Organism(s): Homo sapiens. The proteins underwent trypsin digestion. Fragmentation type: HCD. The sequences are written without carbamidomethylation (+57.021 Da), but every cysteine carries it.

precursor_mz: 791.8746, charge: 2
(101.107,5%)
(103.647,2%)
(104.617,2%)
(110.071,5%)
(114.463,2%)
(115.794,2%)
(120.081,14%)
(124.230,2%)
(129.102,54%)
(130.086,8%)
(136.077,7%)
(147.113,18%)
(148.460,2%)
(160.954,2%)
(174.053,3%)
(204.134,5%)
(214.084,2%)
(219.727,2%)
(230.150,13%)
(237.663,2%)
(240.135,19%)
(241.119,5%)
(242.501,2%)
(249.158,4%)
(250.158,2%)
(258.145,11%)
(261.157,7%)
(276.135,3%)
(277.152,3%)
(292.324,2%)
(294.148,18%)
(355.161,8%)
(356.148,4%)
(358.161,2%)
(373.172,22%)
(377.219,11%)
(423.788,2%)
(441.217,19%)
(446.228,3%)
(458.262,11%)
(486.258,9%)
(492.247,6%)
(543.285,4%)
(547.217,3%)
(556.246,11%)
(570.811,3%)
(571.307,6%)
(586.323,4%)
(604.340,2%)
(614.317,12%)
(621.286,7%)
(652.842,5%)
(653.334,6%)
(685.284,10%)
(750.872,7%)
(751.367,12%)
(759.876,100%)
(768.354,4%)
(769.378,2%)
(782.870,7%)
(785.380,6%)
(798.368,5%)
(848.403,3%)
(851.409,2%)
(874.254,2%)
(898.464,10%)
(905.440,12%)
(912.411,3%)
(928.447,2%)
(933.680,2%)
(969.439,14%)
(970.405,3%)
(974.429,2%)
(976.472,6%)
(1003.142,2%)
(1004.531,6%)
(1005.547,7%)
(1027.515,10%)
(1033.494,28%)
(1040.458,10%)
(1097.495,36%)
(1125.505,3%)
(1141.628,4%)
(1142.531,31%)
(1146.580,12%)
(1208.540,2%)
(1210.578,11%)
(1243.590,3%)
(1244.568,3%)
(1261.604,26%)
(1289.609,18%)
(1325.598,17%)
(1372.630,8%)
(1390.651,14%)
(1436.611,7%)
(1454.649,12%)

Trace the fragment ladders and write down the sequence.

From precursor m/z 791.8746 and charge 2+, the neutral mass comes to 1581.735 Da.

y ladder, starting at 19.018 for water plus a proton, read from the C-terminus:
y1 147.113: +128.095 = K
y2 294.148: +147.035 = M(+15.99)
y3 441.217: +147.069 = F
y4 556.246: +115.029 = D
y5 685.284: +129.038 = E
y6 798.368: +113.084 = L/I
y7 912.411: +114.043 = N
y8 969.439: +57.028 = G
y9 1040.458: +71.019 = A
y10 1097.495: +57.037 = G
y11 1210.578: +113.083 = L/I
y12 1325.598: +115.020 = D
y13 1454.649: +129.051 = E
End of the y ladder to MH+: 128.09 = K

The b ladder begins at 1.007 (a proton) and is read from the N-terminus:
b2 258.145: +257.138 = possibly E + K, or R + T
b3 373.172: +115.027 = D
b4 486.258: +113.086 = L/I
b5 543.285: +57.027 = G
b6 614.317: +71.032 = A
b8 785.380: +171.063 = possibly G + N
b9 898.464: +113.084 = L/I
b10 1027.515: +129.051 = E
b11 1142.531: +115.016 = D
b12 1289.609: +147.078 = F
From the last b ion to the whole peptide (MH+ - H2O): 275.12 = possibly F + Q, or K + M(+15.99)

So the match is KEDLGAGNLEDFM[Oxidation]K, and its mass works out to 1581.734 Da. Note that the steps do not separate L from I.

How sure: 99%
Assigned peaks: y(1) at 147.113, y(2) at 294.148, y(3) at 441.217, y(4) at 556.246, y(5) at 685.284, y(6) at 798.368, y(7) at 912.411, y(8) at 969.439, y(9) at 1040.458, y(10) at 1097.495, y(11) at 1210.578, y(12) at 1325.598, y(13) at 1454.649, b(2) at 258.145, b(3) at 373.172, b(4) at 486.258, b(5) at 543.285, b(6) at 614.317, b(8) at 785.380, b(9) at 898.464, b(10) at 1027.515, b(11) at 1142.531, b(12) at 1289.609, y(1)-H2O at 129.102, y(1)-NH3 at 130.086, y(3)-CH4SO at 377.219, y(4)-CH4SO at 492.247, y(5)-CH4SO at 621.286, y(8)-CH4SO at 905.440, y(9)-CH4SO at 976.472, y(10)-CH4SO at 1033.494, y(11)-CH4SO at 1146.580, y(13)-CH4SO at 1390.651, b(2)-H2O at 240.135, b(2)-NH3 at 241.119, b(3)-H2O at 355.161, b(3)-NH3 at 356.148, b(7)-H2O at 653.334, b(8)-NH3 at 768.354, b(11)-NH3 at 1125.505, a(1) at 101.107, a(2) at 230.150, a(4) at 458.262, a(6) at 586.323, a(12) at 1261.604, prec-CH4SO²⁺ at 759.876, prec-H2O²⁺ at 782.870, internal EDL at 358.161, immonium F at 120.081